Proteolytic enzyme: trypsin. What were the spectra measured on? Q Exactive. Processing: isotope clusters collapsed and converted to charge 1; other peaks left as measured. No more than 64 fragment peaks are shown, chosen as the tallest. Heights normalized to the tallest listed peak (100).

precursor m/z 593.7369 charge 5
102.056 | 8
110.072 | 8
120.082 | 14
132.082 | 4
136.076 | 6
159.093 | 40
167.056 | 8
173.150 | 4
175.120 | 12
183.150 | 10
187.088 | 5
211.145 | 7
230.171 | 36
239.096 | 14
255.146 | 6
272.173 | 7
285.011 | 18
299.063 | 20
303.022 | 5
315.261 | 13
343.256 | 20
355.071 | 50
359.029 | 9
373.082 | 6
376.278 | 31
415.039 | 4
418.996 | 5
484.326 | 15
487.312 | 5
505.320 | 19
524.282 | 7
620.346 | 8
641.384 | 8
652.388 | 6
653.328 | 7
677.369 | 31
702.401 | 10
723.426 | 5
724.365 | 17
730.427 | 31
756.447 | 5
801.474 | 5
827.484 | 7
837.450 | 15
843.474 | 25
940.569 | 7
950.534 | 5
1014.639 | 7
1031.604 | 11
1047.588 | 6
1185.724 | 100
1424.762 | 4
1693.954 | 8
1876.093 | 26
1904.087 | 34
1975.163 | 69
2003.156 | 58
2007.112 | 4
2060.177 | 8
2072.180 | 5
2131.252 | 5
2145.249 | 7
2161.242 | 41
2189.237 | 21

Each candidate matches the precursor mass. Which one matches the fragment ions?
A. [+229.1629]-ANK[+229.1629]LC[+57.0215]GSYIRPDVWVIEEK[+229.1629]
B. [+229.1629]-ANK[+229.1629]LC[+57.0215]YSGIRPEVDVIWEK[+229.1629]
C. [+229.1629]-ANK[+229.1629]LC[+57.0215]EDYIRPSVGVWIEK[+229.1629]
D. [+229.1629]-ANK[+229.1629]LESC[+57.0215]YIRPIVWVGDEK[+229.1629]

Which one? D, [+229.1629]-ANK[+229.1629]LESC[+57.0215]YIRPIVWVGDEK[+229.1629]. Matched b and y ions stand at 2 for A, 2 for B, 2 for C and 10 for D.

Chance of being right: 99%
Fragment matches: 376.278 y1; 505.320 y2; 620.346 y3; 677.369 y4; 1014.639 b5; 1424.762 b8; 1693.954 b10; 1904.087 b12; 2003.156 b13; 2189.237 b14; 487.312 y2-H2O; 1876.093 a12; 1975.163 a13; 2161.242 a14; 652.388 int. PIVWVG; 102.056 E immonium; 136.076 Y immonium; 159.093 W immonium; 230.171 cleaved tag